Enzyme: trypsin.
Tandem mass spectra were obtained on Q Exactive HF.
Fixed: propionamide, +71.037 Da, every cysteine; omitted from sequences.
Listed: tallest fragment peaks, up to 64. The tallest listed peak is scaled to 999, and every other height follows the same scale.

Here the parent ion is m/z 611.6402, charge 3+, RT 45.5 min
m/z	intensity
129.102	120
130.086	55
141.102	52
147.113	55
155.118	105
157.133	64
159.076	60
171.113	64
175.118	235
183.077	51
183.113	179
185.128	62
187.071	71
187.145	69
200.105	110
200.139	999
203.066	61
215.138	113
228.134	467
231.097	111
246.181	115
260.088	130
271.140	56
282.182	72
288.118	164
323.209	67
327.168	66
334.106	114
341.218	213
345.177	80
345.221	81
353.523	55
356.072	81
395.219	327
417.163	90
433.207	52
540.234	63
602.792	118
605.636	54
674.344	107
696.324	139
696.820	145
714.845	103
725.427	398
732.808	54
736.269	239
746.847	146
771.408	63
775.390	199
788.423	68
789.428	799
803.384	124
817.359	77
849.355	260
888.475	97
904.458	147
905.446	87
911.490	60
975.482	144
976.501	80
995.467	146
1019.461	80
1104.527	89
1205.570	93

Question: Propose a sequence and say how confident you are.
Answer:
* NLLTGETEADPEM(+15.99)IKR, probability 99%

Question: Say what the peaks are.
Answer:
175.118 → y1
789.428 → y6
395.219 → y6 2+
904.458 → y7
975.482 → y8
1104.527 → y9
1205.570 → y10
696.324 → y12 2+
746.847 → y13 2+
803.384 → y14 2+
228.134 → b2
341.218 → b3
725.427 → y6-CH4SO
771.408 → y6-H2O
911.490 → y8-CH4SO
714.845 → y13-CH4SO 2+
323.209 → b3-H2O
200.139 → a2
605.636 → parent-H2O 3+
159.076 → internal TG
187.071 → internal GE
187.145 → internal LT-CO
215.138 → internal LT
231.097 → internal ET
288.118 → internal TGE
417.163 → internal GETE
696.820 → y12 2+ isotope

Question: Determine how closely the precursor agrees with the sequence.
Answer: m/z calculated: 611.6401. Resulting error: +0.1 ppm.

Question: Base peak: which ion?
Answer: m/z 200.139 = a2; the first 2 residues (NL), charge 1+, minus CO.